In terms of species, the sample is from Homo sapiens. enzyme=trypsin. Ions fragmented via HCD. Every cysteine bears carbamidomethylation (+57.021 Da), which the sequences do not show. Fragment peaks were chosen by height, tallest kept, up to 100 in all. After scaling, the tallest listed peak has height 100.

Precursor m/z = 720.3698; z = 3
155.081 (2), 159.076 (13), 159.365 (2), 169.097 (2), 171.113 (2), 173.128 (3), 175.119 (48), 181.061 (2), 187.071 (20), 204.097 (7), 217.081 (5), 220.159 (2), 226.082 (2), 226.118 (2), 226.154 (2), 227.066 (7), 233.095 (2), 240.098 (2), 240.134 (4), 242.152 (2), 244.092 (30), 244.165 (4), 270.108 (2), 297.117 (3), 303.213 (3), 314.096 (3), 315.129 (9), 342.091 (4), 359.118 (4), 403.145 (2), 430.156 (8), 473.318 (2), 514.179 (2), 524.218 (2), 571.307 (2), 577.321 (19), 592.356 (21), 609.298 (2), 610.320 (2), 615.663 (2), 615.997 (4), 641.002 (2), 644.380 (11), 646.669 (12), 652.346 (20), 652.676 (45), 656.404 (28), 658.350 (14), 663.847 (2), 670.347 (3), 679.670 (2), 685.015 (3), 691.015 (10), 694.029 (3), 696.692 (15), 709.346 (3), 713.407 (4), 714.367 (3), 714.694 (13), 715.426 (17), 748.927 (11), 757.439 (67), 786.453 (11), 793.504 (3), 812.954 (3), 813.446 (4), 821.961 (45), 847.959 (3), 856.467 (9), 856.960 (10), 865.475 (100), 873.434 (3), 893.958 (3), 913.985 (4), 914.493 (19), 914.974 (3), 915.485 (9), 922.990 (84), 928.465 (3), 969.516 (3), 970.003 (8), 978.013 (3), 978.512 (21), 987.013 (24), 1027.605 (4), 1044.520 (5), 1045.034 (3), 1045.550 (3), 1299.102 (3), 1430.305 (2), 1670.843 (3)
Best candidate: ADQDSEAMKRLQAAGNAVKR - confident, 99%
Matched intensity: 72%
Backbone bonds with an ion: 15 of 19
Precursor neutral mass: 2158.088 Da
Order not shown by the fragments: A7-M8, L11-Q12, G15-N16, A17-V18
Peak labels:
159.08: a2
171.11: int. AV
175.12: y1
187.07: b2
217.08: int. SE
242.15: int. LQ
244.09: int. DQ
297.12: b3-18
303.21: y2
315.13: b3
359.12: int. DQD
403.15: int. DSEA
430.16: b4
473.32: y4
592.36: y11^2+
615.66: y17^3+
616.00: y17^3+ iso1
644.38: y6
656.40: y12^2+
658.35: y18^3+
696.69: y19^3+
713.41: y13-17^2+
714.37: parent-18^3+
714.69: parent-17^3+
715.43: y7
748.93: y14-17^2+
757.44: y14^2+
786.45: y8
812.95: y15-18^2+
813.45: y15-17^2+
821.96: y15^2+
856.47: y16-18^2+
856.96: y16-17^2+
865.48: y16^2+
913.99: y17-18^2+
922.99: y17^2+
978.01: y18-18^2+
978.51: y18-17^2+
987.01: y18^2+
1027.61: y10
1044.52: y19^2+